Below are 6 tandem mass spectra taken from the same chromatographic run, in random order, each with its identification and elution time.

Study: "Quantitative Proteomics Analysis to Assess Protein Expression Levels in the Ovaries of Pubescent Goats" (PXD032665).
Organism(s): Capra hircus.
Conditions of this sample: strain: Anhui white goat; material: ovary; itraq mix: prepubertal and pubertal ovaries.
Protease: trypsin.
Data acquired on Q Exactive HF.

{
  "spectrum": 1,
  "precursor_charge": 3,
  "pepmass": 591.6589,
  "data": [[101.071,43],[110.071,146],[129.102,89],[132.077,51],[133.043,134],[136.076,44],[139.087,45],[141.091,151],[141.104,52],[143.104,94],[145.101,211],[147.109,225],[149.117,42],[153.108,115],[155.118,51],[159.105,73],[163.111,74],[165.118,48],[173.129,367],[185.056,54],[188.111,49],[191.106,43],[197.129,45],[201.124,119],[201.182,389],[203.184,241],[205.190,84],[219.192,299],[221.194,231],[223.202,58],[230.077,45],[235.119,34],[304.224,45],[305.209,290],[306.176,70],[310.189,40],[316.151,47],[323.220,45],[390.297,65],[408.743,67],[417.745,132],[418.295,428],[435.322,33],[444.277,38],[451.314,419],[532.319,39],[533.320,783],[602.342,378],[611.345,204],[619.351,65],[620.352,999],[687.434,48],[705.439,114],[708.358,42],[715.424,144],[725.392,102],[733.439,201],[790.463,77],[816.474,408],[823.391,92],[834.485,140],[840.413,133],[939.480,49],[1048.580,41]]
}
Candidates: {"(itraq8)-IN(deam)SITVDNC(cam)K(itraq8)": "99%"}
Assigned peaks:
133.04,imm C(cam)
173.13,int SI-CO
201.12,int SI
230.08,int DN
305.21,intact tag
306.18,y_2^2
316.15,int N(deam)SI
390.30,a_1
418.30,b_1
451.31,y_1
533.32,b_2
602.34,b_3-H2O
611.35,y_2
620.35,b_3
705.44,a_4
708.36,y_3-NH3
715.42,b_4-H2O
725.39,y_3
733.44,b_4
816.47,b_5-H2O
823.39,y_4-NH3
834.49,b_5
840.41,y_4
939.48,y_5
1048.58,b_7
RT (min): 37.2

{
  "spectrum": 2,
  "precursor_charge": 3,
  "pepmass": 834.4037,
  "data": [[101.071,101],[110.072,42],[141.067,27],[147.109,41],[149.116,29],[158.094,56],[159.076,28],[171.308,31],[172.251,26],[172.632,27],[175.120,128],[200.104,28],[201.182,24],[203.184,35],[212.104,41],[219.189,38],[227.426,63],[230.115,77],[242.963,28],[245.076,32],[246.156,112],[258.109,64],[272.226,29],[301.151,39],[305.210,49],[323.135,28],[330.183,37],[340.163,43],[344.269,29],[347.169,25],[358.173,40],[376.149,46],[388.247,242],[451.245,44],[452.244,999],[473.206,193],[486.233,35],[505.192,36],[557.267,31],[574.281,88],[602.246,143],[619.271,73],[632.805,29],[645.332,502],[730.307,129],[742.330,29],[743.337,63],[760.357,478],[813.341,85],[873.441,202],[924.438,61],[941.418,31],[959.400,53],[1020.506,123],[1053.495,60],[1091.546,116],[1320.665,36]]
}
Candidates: {"(itraq8)-M(ox)PPYDEQTQAFIN(deam)AAQEAR": "95%"}
Assigned peaks:
101.07,imm Q
158.09,y_1-NH3
175.12,y_1
200.10,int QA
212.10,int QT-H2O
230.12,int QT
245.08,int DE
246.16,y_2
258.11,int EQ
301.15,int TQA
305.21,intact tag
347.17,int QAF
358.17,y_3-NH3
376.15,int PYD
452.24,b_1
473.21,int PPYD
486.23,y_4-NH3
505.19,int PYDE
557.27,y_5-NH3
602.25,int PPYDE
645.33,y_6
730.31,int PPYDEQ
743.34,y_7-NH3
760.36,y_7
873.44,y_8
924.44,b_5
1020.51,y_9
1053.50,b_6
1091.55,y_10
1320.67,y_12
RT (min): 38.9

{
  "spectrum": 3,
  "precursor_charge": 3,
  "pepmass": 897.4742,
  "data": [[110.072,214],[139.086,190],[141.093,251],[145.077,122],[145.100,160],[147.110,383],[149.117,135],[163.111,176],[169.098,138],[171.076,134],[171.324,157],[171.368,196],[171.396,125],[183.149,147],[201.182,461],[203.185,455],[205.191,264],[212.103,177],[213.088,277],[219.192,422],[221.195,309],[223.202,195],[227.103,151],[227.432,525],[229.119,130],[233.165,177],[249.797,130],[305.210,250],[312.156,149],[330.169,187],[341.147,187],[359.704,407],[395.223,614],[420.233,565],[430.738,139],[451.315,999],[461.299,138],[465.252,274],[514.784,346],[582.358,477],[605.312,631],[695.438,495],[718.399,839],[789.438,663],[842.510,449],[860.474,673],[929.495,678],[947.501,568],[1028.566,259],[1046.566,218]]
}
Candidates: {"(itraq8)-N(deam)GQLAASVETAGDSELFLMK(itraq8)": "98%"}
Assigned peaks:
229.12,int VE
305.21,intact tag
420.23,b_1
451.32,y_1
582.36,y_2
605.31,b_3
695.44,y_3
718.40,b_4
789.44,b_5
842.51,y_4
860.47,b_6
929.50,b_7-H2O
947.50,b_7
1028.57,b_8-H2O
1046.57,b_8
RT (min): 53.9

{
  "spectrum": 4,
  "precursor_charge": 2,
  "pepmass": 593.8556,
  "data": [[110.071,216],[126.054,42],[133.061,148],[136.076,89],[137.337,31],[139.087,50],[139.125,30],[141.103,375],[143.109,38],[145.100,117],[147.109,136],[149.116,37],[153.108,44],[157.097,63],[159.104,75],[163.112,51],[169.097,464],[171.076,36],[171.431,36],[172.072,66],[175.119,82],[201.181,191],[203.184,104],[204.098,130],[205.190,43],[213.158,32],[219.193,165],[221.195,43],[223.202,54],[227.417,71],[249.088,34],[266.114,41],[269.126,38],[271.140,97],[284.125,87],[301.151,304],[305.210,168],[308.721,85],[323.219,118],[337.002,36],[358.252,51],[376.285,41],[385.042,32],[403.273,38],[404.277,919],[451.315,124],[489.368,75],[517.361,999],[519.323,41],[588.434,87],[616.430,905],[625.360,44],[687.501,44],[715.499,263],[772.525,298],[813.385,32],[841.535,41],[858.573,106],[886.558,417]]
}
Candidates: {"(itraq8)-VIVVGNPAN": "99%"}
Assigned peaks:
133.06,y_1
141.10,int PA-CO
157.10,int VG
169.10,int PA
172.07,int GN
204.10,y_2
213.16,int IV
269.13,int GNP
271.14,int VGN
284.13,y_3-NH3
301.15,y_3
305.21,intact tag
376.29,a_1
404.28,b_1
489.37,a_2
517.36,b_2
588.43,a_3
616.43,b_3
687.50,a_4
715.50,b_4
772.53,b_5
858.57,a_6
886.56,b_6
RT (min): 41.1

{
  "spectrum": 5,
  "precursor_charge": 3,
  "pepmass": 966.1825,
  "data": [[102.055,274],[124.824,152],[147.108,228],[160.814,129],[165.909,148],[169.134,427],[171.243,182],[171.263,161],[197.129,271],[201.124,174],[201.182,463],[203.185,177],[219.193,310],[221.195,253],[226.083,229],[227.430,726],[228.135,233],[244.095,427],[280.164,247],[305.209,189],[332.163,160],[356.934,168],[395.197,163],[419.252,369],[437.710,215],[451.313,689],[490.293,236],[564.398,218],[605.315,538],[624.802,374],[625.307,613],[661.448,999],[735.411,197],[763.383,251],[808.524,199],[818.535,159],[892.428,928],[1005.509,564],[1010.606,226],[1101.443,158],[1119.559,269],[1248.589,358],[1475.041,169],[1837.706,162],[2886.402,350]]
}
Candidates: {"(itraq8)-NADGTEINEVEVDPVTTFPLK(itraq8)": "99%"}
Assigned peaks:
102.06,imm E
201.12,int VT
228.14,int IN
305.21,intact tag
419.25,b_1
451.31,y_1
490.29,b_2
564.40,y_2
605.32,b_3
661.45,y_3
763.38,b_5
808.52,y_4
892.43,b_6
1005.51,b_7
1010.61,y_6
1119.56,b_8
1248.59,b_9
RT (min): 51.6

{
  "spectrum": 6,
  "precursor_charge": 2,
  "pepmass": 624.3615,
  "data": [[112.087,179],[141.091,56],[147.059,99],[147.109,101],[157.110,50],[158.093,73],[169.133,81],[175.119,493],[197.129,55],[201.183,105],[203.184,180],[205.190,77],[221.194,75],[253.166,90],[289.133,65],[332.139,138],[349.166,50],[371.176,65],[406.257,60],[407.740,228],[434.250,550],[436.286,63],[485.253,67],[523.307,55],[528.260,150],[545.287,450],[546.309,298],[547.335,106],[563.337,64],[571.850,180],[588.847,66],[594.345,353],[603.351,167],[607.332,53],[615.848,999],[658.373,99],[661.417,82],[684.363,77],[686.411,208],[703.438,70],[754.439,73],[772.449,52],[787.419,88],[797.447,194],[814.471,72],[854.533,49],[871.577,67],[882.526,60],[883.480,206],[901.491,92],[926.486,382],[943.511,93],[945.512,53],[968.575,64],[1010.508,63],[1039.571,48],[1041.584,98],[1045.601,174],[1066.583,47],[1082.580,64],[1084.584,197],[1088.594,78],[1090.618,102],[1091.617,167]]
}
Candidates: {"(itraq8)-EIRPVC(pam)R": "90%"}
Assigned peaks:
112.09,imm R-NH3
157.11,y_1-H2O
158.09,y_1-NH3
169.13,int PV-CO
175.12,y_1
197.13,int PV
332.14,y_2-NH3
349.17,y_2
371.18,int PVC(pam)
406.26,a_1
407.74,y_6^2
434.25,b_1
528.26,y_4-NH3
545.29,y_4
547.34,b_2
615.85,precursor-NH3^2
684.36,y_5-NH3
686.41,b_3-NH3
703.44,b_3
797.45,y_6-NH3
814.47,y_6
882.53,b_5-NH3
RT (min): 22.9